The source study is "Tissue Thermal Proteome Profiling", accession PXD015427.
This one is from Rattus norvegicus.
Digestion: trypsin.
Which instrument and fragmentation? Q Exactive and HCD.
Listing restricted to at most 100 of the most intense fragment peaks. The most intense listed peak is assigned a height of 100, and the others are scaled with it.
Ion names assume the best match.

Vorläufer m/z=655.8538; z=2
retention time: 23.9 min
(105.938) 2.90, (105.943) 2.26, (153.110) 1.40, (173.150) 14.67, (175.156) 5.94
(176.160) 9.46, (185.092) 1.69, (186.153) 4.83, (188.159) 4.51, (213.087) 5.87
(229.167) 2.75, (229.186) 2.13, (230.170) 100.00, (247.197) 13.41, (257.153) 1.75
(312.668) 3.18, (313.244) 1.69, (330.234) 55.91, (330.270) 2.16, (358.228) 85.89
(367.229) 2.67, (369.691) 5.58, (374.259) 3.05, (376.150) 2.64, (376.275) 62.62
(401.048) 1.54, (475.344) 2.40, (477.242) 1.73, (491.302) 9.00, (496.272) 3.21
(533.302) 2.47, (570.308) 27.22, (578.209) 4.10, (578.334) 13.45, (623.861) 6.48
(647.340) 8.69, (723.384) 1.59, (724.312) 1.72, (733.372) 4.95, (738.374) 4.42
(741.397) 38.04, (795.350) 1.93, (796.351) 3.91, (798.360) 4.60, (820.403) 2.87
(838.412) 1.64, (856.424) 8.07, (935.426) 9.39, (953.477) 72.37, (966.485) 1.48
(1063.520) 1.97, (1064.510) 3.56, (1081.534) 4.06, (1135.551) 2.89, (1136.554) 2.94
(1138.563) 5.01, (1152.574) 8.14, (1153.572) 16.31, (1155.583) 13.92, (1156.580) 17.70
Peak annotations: y(1) (376.275), y(2) (491.302), y(3) (578.334), y(4) (741.397), y(5) (856.424), y(6) (953.477), y(6)++ (477.242), b(1) (358.228), b(3) (570.308), b(4) (733.372), b(5) (820.403), b(6) (935.426), y(4)-H2O (723.384), y(5)-H2O (838.412), a(1) (330.234), precursor-NH3++ (647.340), int(PD-CO) (185.092), int(PD) (213.087), int(PDY) (376.150), int(PDYSD) (578.209), tag ion (230.170)
Peptide call: (tmt)-QPDYSDK(tmt)
ID confidence: firm
Close rivals: none
Precursor mass error: +0.8 ppm
Share of listed intensity explained: 73%
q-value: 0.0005
Neutral mass: 1309.693 Da
Residues whose order the peaks leave open: none